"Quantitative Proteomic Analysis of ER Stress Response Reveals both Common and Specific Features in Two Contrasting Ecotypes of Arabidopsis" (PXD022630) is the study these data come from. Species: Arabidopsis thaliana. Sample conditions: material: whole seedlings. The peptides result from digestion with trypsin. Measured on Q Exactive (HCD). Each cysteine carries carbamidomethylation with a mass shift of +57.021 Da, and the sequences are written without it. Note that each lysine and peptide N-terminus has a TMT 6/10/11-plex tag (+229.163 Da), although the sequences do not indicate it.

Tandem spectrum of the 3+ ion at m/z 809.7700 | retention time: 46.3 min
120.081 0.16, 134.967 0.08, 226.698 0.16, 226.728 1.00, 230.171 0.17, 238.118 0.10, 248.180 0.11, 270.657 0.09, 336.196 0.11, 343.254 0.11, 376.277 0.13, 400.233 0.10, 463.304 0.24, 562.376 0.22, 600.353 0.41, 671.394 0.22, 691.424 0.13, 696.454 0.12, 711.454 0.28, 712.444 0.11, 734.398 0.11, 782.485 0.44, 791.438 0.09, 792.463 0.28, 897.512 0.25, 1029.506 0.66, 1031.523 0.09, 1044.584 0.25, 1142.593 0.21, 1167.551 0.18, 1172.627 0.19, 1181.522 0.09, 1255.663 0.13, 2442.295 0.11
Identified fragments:
* 120.081 = imm F
* 230.171 = tag ion
* 600.353 = b(4)
* 671.394 = b(5)
* 711.454 = y(6)
* 782.485 = y(7)
* 897.512 = y(8)
* 1029.506 = b(8)
* 1044.584 = y(9)
* 1142.593 = b(9)
* 1172.627 = y(10)
* 1255.663 = b(10)
Best candidate: ALGEAQDDILQFDAPVLINR - good
Chemical formula: C105[13C]4H176N27[15N]O34; Calculated monoisotopic mass: 2426.3008 Da; Share of listed intensity explained: 47%; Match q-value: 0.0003; Residues the ladder does not order: A1-E4, Q6-D8, P15-R20